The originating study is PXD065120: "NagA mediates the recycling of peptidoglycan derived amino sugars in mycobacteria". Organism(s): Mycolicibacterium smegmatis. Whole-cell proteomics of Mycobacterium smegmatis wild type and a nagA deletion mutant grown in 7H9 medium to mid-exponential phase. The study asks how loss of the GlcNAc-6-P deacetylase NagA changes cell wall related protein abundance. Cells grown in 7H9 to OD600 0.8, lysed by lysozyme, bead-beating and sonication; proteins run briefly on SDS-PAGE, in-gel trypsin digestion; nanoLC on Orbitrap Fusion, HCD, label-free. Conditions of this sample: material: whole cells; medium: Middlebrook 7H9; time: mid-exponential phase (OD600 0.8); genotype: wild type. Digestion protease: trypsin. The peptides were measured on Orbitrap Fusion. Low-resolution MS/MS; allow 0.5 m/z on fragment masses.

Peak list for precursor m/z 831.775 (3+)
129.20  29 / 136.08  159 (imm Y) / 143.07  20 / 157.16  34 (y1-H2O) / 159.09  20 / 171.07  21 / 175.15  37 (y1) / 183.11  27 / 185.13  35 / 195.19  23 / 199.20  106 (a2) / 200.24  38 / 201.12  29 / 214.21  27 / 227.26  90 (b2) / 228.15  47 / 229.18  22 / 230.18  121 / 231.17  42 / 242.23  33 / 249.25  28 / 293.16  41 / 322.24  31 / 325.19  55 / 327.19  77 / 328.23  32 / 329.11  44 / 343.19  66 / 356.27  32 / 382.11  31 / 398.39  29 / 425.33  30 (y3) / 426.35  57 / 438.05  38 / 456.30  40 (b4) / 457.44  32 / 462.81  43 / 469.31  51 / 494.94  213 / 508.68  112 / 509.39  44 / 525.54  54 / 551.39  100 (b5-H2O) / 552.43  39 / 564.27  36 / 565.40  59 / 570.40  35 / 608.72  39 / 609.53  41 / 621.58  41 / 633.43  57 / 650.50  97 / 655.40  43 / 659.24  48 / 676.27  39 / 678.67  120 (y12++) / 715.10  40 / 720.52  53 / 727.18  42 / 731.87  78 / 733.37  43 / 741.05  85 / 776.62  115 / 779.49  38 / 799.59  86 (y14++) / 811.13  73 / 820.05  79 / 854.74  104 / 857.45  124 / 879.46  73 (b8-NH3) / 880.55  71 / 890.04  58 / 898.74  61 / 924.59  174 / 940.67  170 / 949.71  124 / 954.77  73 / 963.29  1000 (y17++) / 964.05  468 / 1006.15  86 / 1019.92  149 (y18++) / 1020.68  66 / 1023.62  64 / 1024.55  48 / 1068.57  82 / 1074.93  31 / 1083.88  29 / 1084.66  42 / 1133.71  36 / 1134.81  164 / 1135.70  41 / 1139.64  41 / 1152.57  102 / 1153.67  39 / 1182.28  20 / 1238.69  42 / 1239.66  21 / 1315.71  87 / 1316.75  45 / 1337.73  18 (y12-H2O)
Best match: LLTQIPDDLEPDRAAYVASHLR, probability 0.90
Modified residues: none
Formula: C110H177N31O35
Matched intensity: 28%